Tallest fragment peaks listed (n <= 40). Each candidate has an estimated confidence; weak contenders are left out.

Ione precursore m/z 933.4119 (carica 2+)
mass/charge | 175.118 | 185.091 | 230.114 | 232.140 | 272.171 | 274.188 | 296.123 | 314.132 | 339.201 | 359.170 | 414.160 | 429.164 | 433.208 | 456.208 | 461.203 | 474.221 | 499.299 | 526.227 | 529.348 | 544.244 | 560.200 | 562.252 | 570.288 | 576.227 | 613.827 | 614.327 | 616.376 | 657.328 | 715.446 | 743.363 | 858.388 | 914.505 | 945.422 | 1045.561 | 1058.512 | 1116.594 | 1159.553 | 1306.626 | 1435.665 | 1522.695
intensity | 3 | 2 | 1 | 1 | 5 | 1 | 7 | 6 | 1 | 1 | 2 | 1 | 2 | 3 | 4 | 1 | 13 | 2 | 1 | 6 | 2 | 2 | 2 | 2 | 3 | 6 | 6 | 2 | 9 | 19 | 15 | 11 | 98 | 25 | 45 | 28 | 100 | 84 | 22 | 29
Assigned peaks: 175.118 is y1, 272.171 is y2, 499.299 is y4, 614.327 is y5, 743.363 is y6, 858.388 is y7, 945.422 is y8, 1058.512 is y9, 1159.553 is y10, 1306.626 is y11, 1435.665 is y12, 1522.695 is y13, 560.200 is b5, 185.091 is internal-PS, 296.123 is internal-PSE-H2O, 314.132 is internal-PSE, 461.203 is internal-PSEF, 562.252 is internal-PSEFT
Plausible peptides:
  MDPSEFTISDEDNIPR | 99%
PTMs: none
Molecular formula: C78H120N20O31S
Calculated monoisotopic mass: 1864.8149 Da
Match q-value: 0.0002

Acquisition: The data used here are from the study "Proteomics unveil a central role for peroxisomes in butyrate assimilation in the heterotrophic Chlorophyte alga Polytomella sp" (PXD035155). Species of origin: Polytomella sp. SAG 198.80. Conditions of this sample: strain: SAG 198.80; material: cells; medium: HBP medium with butyrate (1 gC/L); time: exponential growth phase. Peptides were generated by digestion with trypsin. MS used: Q Exactive HF.